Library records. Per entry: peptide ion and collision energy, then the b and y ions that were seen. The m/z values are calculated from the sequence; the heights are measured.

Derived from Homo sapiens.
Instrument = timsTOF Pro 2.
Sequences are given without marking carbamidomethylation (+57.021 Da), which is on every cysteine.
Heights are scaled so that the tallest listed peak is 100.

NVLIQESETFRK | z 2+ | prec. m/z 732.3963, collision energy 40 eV
214.119:76[b2] 327.203:82[b3] 440.287:78[b4] 551.330:89[y4] 680.373:68[y5] 767.405:100[y6] 896.447:64[y7] 1024.506:80[y8]
1137.590:58[y9] 1250.674:72[y10]

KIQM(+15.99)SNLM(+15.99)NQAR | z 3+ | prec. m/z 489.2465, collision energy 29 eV
242.186:41[b2] 246.156:56[y2] 359.681:52[b6^2+] 370.245:26[b3] 374.215:27[y3] 374.692:51[y6^2+] 488.258:100[y4] 635.293:55[y5]
718.355:18[b6] 748.377:27[y6] 831.439:39[b7]

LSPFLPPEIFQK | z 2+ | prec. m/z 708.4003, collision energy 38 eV
445.245:65[b4] 535.324:44[y4] 558.329:18[b5] 655.381:28[b6] 664.366:58[y5] 761.419:43[y6] 858.472:100[y7] 971.556:47[y8]
994.561:97[b9] 1118.625:30[y9] 1141.629:66[b10] 1215.677:32[y10]

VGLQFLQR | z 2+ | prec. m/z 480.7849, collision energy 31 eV
270.181:30[b3] 303.178:18[y2] 398.240:15[b4] 416.262:27[y3] 545.308:14[b5] 563.330:100[y4] 691.389:73[y5] 804.473:35[y6]
861.494:81[y7]

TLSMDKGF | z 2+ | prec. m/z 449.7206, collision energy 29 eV
302.171:34[b3] 351.203:44[y3] 466.230:62[y4] 597.270:27[y5] 684.302:100[y6] 733.355:17[b7] 797.386:38[y7]

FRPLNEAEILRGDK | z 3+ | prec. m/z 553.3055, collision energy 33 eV
304.177:22[b2] 351.219:47[y6^2+] 379.203:40[b6^2+] 401.230:23[b3] 414.722:52[b7^2+] 415.740:59[y7^2+] 451.259:61[y8^2+] 475.262:22[y4]
514.314:35[b4] 515.780:31[y9^2+] 572.801:44[y10^2+] 588.346:95[y5] 628.357:57[b5] 629.344:21[y11^2+] 670.378:32[b11^2+] 677.870:35[y12^2+]
701.430:62[y6] 756.402:36[b13^2+] 757.399:100[b6] 828.436:39[b7] 830.473:75[y7] 901.510:31[y8] 957.479:21[b8] 1030.553:19[y9]
1070.563:28[b9] 1144.596:35[y10]